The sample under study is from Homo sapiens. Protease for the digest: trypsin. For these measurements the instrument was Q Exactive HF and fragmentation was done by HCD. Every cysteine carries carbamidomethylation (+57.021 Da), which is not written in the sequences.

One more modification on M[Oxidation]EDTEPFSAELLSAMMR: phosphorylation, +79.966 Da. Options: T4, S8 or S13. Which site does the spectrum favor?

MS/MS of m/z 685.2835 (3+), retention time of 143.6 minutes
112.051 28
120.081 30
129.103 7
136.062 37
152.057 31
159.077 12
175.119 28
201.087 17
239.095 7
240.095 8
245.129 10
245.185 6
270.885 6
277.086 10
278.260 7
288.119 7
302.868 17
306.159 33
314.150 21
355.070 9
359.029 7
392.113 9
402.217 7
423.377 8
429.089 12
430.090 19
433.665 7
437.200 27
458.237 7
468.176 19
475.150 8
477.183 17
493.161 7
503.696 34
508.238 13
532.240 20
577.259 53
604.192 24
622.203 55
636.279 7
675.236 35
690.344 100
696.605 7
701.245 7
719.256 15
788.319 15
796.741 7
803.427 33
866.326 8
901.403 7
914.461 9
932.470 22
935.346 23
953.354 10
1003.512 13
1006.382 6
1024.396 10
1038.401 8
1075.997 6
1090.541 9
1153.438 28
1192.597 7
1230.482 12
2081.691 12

The modification is located at S13, i.e. M[Oxidation]EDTEPFSAELLS[Phospho]AMMR. It is S13, and not S8, that fits y5 at 675.236, y6 at 788.319 and b10 at 1153.438. ion(s): b5 at 622.203, y5 at 675.236 and b10 at 1153.438 | fits: S13 | does not fit: T4.

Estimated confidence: 99%
Marked peaks:
m/z 120.081: F immonium
m/z 159.077: int(SA)
m/z 175.119: y1
m/z 201.087: int(AE)
m/z 245.129: int(PF)
m/z 277.086: b2
m/z 288.119: int(SAE)
m/z 306.159: y2
m/z 392.113: b3
m/z 402.217: y7-H3PO4^2+
m/z 437.200: y3
m/z 475.150: b4-H2O
m/z 493.161: b4
m/z 508.238: y4
m/z 532.240: int(PFSAE)
m/z 577.259: y5-H3PO4
m/z 604.192: b5-H2O
m/z 622.203: b5
m/z 675.236: y5
m/z 690.344: y6-H3PO4
m/z 701.245: b6-H2O
m/z 719.256: b6
m/z 788.319: y6
m/z 803.427: y7-H3PO4
m/z 866.326: b7
m/z 901.403: y7
m/z 932.470: y8-H3PO4
m/z 935.346: b8-H2O
m/z 953.354: b8
m/z 1003.512: y9-H3PO4
m/z 1006.382: b9-H2O
m/z 1024.396: b9
m/z 1090.541: y10-H3PO4
m/z 1153.438: b10